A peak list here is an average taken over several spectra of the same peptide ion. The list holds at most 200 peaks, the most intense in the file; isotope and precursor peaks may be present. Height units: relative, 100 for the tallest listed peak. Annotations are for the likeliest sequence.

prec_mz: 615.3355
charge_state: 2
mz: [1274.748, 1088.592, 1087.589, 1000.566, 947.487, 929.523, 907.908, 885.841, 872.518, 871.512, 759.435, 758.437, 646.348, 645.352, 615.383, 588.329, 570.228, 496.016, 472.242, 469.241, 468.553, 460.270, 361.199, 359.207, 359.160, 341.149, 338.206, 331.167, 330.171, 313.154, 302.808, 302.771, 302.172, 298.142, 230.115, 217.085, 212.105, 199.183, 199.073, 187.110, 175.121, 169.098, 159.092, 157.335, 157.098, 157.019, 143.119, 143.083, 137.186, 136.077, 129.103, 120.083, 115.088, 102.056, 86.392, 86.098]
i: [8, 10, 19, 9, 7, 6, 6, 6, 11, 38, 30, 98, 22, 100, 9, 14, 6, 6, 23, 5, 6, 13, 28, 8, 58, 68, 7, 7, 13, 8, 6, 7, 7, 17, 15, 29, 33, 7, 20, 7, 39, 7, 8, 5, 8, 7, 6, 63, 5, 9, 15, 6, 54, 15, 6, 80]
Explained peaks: 86.098 = immonium L/I | 102.056 = immonium E | 115.088 = a1 | 143.083 = b1 | 159.092 = immonium W | 175.121 = y1 | 199.073 = SE-18 internal | 212.105 = b2-18 | 217.085 = SE internal | 230.115 = b2 | 330.171 = SEI internal | 331.167 = a3 | 341.149 = b3-18 | 359.160 = b3 | 361.199 = y2 | 460.270 = y3 | 472.242 = b4 | 588.329 = y4 | 645.352 = y5 | 646.348 = y5 isotope | 758.437 = y6 | 759.435 = y6 isotope | 871.512 = y7 | 872.518 = y7 isotope | 1000.566 = y8 | 1087.589 = y9 | 1088.592 = y9 isotope
Putative IDs:
- [+43.0058]-VSEIIGQVWR - very high, 99%
PTMs: carbamylation on the N-terminus
Monoisotopic mass: 1228.6564 Da
Share of listed intensity explained: 81%
Cleavages seen: 9 of 9
Source protein: Dual-specificity RNA methyltransferase RlmN (rlmN, P36979)
Taxon: Escherichia coli
Order not shown by the fragments: none

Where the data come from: The sample is from Escherichia coli. Frag. method: HCD.